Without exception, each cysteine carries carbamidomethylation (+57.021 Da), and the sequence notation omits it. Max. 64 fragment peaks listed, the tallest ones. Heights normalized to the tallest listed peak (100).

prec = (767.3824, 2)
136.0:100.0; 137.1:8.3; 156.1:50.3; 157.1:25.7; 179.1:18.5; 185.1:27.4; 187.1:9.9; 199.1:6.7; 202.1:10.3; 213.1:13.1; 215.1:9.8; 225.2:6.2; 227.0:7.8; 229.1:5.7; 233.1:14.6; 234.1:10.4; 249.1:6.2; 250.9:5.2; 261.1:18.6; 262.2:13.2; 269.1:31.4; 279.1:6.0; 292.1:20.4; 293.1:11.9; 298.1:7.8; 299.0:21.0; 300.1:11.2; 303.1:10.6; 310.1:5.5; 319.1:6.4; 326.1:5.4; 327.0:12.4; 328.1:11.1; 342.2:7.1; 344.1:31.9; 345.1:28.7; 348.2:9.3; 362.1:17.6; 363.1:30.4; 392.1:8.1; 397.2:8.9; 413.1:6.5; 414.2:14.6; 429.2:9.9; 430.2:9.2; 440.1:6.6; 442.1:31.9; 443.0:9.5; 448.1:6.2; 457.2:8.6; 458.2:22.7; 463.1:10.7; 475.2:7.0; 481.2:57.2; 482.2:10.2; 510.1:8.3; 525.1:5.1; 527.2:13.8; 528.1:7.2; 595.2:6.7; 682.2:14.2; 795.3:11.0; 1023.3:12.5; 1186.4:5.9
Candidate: ALYYDLISNPDIH - 0.99
Mods: none; Mass error: -0.6 ppm; Bonds covered: 8 of 12; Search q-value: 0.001; Neutral mass: 1532.750 Da; Termini: one end was not made by the enzyme
Ions assigned: 136.0 (imm. Y) | 481.2 (y4) | 156.1 (y1) | 269.1 (y2) | 185.1 (b2) | 682.2 (y6) | 795.3 (y7) | 482.2 (y4 13C) | 348.2 (b3) | 342.2 (y6++) | 595.2 (y5) | 1186.4 (y10)

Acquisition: Digestion: trypsin. Fragmentation mode: HCD. Expect fragment mass errors of up to 0.5 m/z.